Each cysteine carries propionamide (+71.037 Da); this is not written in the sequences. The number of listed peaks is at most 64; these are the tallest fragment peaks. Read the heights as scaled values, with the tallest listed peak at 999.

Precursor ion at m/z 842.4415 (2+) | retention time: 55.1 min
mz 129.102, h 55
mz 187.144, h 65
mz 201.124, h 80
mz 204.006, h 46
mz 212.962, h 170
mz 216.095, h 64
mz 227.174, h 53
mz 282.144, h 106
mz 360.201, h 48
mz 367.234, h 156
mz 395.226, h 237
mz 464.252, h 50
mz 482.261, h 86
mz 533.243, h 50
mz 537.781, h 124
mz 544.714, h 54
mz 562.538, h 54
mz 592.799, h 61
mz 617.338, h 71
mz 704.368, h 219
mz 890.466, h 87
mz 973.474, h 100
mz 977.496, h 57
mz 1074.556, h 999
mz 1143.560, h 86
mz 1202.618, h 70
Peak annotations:
890.47,y9
977.50,y10
1074.56,y11
537.78,y11²⁺
1202.62,y12
282.14,b3
482.26,b5
592.80,y12-H2O²⁺
464.25,b5-H2O
201.12,SL internal
Best match: PSPSLQPSSSSGKTPAR (90%)
Modifications: none
Molecular formula: C70H118N22O26
Cleavages seen: 5 of 16
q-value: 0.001
Observed mass: 1682.868 Da
Residues whose order the peaks leave open: P1-P3, S4-L5, S9-R17

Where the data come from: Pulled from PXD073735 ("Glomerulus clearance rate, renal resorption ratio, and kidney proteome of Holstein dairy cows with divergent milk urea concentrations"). Species sampled: Bos taurus. The proteins had been digested by trypsin. The data come from Q Exactive HF.